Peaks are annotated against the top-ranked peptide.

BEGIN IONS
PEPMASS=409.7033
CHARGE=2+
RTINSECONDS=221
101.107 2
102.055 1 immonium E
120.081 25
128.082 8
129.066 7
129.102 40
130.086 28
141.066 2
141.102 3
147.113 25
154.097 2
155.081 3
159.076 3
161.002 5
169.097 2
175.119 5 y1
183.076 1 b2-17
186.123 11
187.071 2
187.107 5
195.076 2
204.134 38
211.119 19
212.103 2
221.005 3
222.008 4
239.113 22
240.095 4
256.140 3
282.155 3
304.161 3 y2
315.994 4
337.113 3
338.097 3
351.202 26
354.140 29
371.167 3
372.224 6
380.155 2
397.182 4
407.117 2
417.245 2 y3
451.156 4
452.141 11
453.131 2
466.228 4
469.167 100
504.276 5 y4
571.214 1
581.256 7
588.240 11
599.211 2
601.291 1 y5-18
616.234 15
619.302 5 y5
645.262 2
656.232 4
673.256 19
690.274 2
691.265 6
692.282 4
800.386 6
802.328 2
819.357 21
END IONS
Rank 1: QADSLER (confidence 0.90)
Modified residues: none | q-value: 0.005 | Neutral mass: 817.392 Da | Stretches of unproven order: Q1-A2

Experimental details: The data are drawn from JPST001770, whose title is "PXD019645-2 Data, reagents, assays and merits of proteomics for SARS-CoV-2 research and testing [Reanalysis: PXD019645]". Protease: trypsin. Spectra were acquired on Orbitrap Fusion Lumos.